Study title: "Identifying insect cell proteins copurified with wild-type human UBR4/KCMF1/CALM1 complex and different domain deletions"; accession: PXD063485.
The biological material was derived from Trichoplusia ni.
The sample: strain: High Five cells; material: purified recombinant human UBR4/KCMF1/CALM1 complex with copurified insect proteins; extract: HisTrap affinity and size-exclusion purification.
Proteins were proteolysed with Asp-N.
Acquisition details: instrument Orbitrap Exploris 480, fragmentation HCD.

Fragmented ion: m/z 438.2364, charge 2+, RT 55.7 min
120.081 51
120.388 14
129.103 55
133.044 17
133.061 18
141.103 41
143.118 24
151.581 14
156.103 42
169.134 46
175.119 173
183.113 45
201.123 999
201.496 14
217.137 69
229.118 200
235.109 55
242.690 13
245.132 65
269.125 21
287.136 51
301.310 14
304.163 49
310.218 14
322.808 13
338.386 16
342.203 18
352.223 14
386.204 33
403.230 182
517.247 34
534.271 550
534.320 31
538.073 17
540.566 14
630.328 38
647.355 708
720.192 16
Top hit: DIIMVER [very strong, 99%]
Modifications: none
Calculated mass: 874.4582 Da
Error: +0.0 ppm
Intensity explained: 84%
Cleavages seen: 5 of 6
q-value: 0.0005
Protein: GDNF-inducible zinc finger protein 1-like (LOC113495557, A0A7E5VP96)
Neutral mass: 874.458 Da
Order not shown by the fragments: D1-I2
Peaks accounted for:
175.119 → y1+
304.163 → y2+
403.230 → y3+
534.271 → y4+
647.355 → y5+
229.118 → b2+
342.203 → b3+
287.136 → y2-NH3+
386.204 → y3-NH3+
517.247 → y4-NH3+
630.328 → y5-NH3+
201.123 → a2+
217.137 → int(IM-CO)
245.132 → int(IM)